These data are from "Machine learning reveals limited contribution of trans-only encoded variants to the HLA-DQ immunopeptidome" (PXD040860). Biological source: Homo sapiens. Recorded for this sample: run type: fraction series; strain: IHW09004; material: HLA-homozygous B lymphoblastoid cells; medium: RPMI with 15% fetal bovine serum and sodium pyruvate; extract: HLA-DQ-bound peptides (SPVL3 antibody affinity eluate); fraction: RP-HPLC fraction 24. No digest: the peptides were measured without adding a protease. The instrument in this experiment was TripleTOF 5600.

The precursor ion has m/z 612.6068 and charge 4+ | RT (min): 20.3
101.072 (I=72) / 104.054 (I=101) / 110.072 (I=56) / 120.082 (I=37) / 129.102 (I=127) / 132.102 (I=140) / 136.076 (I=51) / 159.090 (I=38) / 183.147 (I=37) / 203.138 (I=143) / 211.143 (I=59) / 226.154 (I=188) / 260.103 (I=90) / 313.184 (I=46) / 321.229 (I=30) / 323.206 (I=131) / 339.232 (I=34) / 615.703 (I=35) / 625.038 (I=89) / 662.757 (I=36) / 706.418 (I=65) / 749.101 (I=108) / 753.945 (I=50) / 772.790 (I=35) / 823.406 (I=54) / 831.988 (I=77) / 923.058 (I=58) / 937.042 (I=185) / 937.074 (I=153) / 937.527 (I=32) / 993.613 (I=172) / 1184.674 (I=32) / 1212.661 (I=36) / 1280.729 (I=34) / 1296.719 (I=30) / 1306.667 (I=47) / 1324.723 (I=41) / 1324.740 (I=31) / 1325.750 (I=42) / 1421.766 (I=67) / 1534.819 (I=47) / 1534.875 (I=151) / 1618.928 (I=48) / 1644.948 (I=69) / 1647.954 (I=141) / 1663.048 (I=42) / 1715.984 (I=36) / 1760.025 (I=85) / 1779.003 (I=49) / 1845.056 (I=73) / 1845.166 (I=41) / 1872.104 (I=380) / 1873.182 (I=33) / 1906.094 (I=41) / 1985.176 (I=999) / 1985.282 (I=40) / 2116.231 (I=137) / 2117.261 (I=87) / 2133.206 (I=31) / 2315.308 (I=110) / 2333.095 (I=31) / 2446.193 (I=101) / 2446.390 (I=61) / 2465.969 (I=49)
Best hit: LPKPPKPVSKMRMATPLLMQAL (good, 90%)
Monoisotopic mass: 2446.3990 Da; Bonds covered: 9 of 21; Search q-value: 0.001; Protein match: HLA class II histocompatibility antigen gamma chain (CD74, P04233); Location: 97-118; Taxon: Homo sapiens
Peak assignments:
101.072 imm Q
104.054 imm M
132.102 y1
183.147 a2
203.138 y2
211.143 b2
313.184 y3-H2O
321.229 b3-H2O
323.206 int. PKP
339.232 b3
625.038 b17(3+)
662.757 b18(3+)
706.418 b19(3+)
749.101 b20(3+)
772.790 b21(3+)
831.988 b15(2+)
937.042 b17(2+)
993.613 b18(2+)
1644.948 b15-H2O
1760.025 b16
2117.261 b19